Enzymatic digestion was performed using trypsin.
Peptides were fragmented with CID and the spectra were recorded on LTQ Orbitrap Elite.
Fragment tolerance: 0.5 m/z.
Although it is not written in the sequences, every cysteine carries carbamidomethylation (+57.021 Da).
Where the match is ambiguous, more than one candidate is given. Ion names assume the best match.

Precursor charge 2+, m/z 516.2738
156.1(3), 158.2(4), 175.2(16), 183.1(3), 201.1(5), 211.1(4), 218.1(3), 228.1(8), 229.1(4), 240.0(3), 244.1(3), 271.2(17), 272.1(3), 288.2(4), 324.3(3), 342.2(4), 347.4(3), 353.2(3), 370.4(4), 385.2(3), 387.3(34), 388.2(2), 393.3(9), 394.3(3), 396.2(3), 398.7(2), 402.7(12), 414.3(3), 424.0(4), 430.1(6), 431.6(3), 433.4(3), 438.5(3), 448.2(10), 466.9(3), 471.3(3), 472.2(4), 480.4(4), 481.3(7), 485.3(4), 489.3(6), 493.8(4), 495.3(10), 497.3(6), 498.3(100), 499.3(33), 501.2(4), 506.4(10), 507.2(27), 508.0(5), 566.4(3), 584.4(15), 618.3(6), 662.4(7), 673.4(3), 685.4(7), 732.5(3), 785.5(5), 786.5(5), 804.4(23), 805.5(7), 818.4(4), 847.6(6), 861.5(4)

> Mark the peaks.
201.1 (y2-NH3) | 211.1 (b2-NH3) | 218.1 (y2) | 228.1 (b2) | 396.2 (b4-H2O) | 414.3 (b4) | 448.2 (y4) | 495.3 (b5-H2O) | 501.2 (y5-H2O) | 507.2 (parent-H2O^2) | 566.4 (b6-H2O) | 584.4 (b6) | 618.3 (y6) | 685.4 (b7) | 804.4 (y8) | 805.5 (y8+i)

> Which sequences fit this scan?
{"VQSVVATEQA": "99%"}

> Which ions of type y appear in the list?
y2, y4, y6 and y8.